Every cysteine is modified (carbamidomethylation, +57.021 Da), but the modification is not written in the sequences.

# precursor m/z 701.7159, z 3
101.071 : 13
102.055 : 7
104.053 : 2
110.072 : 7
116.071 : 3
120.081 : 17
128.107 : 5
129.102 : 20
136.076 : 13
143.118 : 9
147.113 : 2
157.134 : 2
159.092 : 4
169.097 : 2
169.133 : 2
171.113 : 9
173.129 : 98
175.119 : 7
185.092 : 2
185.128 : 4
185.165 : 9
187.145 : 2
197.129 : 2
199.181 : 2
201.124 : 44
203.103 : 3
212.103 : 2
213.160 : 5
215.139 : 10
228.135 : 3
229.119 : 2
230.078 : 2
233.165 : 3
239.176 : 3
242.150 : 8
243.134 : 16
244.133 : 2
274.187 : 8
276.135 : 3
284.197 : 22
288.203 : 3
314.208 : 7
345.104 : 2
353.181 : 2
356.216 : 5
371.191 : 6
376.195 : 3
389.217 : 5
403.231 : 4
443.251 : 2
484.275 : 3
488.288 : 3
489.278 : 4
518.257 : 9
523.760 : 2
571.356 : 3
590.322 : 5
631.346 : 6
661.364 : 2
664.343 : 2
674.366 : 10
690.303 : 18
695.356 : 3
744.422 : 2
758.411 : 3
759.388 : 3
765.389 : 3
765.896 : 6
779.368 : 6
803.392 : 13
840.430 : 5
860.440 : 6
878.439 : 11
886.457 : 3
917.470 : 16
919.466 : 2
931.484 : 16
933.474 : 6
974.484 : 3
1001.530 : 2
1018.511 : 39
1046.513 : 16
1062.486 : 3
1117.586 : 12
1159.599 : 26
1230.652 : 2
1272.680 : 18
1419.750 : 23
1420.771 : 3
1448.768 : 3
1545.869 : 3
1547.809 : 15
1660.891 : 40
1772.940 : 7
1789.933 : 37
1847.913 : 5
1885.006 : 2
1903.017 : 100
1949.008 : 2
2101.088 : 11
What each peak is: Q immonium at 101.071, E immonium at 102.055, F immonium at 120.081, internal LG-28 at 143.118, internal LG at 171.113, a2 at 173.129, y1 at 175.119, internal VL-28 at 185.165, b2 at 201.124, internal VL at 213.160, internal LE-28 at 215.139, internal LD at 229.119, internal LQ at 242.150, internal LE at 243.134, y2 at 274.187, internal QF at 276.135, b3 at 314.208, internal ELQ-18 at 353.181, internal LEL at 356.216, internal ELQ at 371.191, internal LQF at 389.217, y3 at 403.231, b4 at 443.251, internal LELQ at 484.275, y4 at 518.257, y9^2+ at 523.760, y6 at 690.303, y13-17^2+ at 765.896, y7 at 803.392, y8 at 931.484, y9 at 1046.513, y10 at 1159.599, y11 at 1272.680, y12 at 1419.750, y13 at 1547.809, y14 at 1660.891, y15 at 1789.933, y16-18 at 1885.006, y16 at 1903.017
Ranking: {"TVLELQFILDKLGDDEVR": "99%"}
PTMs: none | Chemical formula: C94H155N23O31 | Theoretical neutral mass: 2102.1259 Da | Intensity explained: 67% | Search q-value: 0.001 | Organism: Gallus gallus | Order not fixed by the main ion series: T1-V2, G13-D14

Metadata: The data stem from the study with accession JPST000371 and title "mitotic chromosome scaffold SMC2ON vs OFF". The sample analysed here came from Gallus gallus. Recorded for this sample: material: mitotic chromosome scaffold; silac mix: SMC2 on versus SMC2 off. Peptides were produced with trypsin as the protease. Measured on LTQ Orbitrap Velos.